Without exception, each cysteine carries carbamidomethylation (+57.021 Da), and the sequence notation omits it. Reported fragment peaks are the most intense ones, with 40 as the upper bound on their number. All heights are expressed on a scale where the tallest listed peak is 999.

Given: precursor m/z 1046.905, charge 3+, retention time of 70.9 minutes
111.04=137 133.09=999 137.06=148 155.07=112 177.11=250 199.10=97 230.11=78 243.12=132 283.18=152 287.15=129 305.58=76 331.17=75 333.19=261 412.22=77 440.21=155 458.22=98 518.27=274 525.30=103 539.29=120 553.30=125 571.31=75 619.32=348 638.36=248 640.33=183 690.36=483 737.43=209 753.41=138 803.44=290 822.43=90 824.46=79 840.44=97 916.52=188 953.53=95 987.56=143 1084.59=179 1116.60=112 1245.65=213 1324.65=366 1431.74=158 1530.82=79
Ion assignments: y2 (333.19), y4 (518.27), y5 (619.32), y6 (690.36), y7 (803.44), y8 (916.52), y9 (987.56), y10 (1116.60), y11 (1245.65), y13 (1431.74), y14 (1530.82), y20²⁺ (1084.59), b3 (230.11), b5 (458.22), b6 (571.31), b5-H2O (440.21), b6-H2O (553.30), b7-H2O (640.33), b8-H2O (753.41), b9-H2O (840.44), b10-H2O (953.53), int. PGK (283.18), int. PGKQQ (539.29), int. PGKQQV (638.36)
Best candidate: AGTLDLSLSLPGKQQVVSVEEALLATGQWK
Confidence: secure
Competing matches: none found
PTMs: none | Formula: C140H232N36O45 | Explained intensity: 58% | Bond coverage: 15 of 29 | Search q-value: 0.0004 | From protein: Thrombospondin-1 (Thbs1, P35441) | Residues: 125-154 | Observed mass: 3137.693 Da | Residues the ladder does not order: A1-T3, L4-D5, S7-L10, P11-V16, S18-V19, G27-Q28, W29-K30

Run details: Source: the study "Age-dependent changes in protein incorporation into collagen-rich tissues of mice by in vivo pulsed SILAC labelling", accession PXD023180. Species sampled: Mus musculus. Recorded for this sample: treatment: pulsed SILAC heavy lysine diet. The protein sample was treated with trypsin for digestion. Fragmentation was done with HCD.